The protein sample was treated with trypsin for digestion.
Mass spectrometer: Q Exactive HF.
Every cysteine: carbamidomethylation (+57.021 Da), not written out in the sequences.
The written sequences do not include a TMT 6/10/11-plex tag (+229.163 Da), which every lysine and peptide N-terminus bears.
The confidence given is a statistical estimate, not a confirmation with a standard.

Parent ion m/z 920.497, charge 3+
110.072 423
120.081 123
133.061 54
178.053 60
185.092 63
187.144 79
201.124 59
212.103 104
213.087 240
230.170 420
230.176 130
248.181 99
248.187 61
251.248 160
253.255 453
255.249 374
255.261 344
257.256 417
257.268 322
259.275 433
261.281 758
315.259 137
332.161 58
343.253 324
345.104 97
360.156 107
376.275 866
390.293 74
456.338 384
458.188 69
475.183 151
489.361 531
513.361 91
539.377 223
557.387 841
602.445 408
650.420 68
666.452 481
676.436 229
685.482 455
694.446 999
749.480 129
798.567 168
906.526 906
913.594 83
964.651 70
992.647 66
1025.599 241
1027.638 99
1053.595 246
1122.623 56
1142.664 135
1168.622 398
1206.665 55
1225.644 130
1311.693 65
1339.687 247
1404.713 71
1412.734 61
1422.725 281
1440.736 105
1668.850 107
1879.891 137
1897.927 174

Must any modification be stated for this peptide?
Yes, report deamidation on N6, deamidation on N8 and oxidation on M17.

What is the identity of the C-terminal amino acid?
Lysine (K).

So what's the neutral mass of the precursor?
Neutral mass = 3 × (m/z − 1.00728) = 2758.469 Da.

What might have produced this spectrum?
IITHPN[Deamidated]FN[Deamidated]GNTLDNDIM[Oxidation]LIK - 98%

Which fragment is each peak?
| m/z | ion |
|---|---|
| 694.45 | b4+ |
| 906.53 | b6+ |
| 376.28 | y1+ |
| 557.39 | b3+ |
| 489.36 | y2+ |
| 666.45 | a4+ |
| 685.48 | y4-CH4SO+ |
| 110.07 | imm. H |
| 230.17 | cleaved tag |
| 602.45 | y3+ |
| 1168.62 | b8+ |
| 456.34 | b2+ |
| 343.25 | b1+ |
| 1422.73 | b11-H2O+ |
| 1339.69 | b10+ |
| 1053.60 | b7+ |
| 1025.60 | a7+ |
| 213.09 | PN[Deamidated] internal |
| 676.44 | b4-H2O+ |
| 539.38 | b3-H2O+ |
| 1897.93 | b15+ |
| 798.57 | y5-CH4SO+ |
| 475.18 | PN[Deamidated]FN[Deamidated] internal |
| 1879.89 | b15-H2O+ |
| 315.26 | a1+ |
| 1142.66 | y8-CH4SO+ |
| 1225.64 | b9+ |
| 749.48 | y4+ |
| 120.08 | imm. F |
| 1668.85 | b13+ |
| 360.16 | PN[Deamidated]F internal |
| 1440.74 | b11+ |
| 1027.64 | y7-CH4SO+ |
| 345.10 | DND internal |
| 913.59 | y6-CH4SO+ |
| 458.19 | LDND internal |
| 1311.69 | a10+ |
| 185.09 | PN[Deamidated]-CO internal |
| 1412.73 | a11+ |
| 1206.67 | y8+ |

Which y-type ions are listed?
y1, y2, y3, y4 and y8.

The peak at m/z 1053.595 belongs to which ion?
At m/z 1053.595: b7+, corresponding to the first 7 residues (IITHPNF), charge 1+.

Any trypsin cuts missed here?
There are none.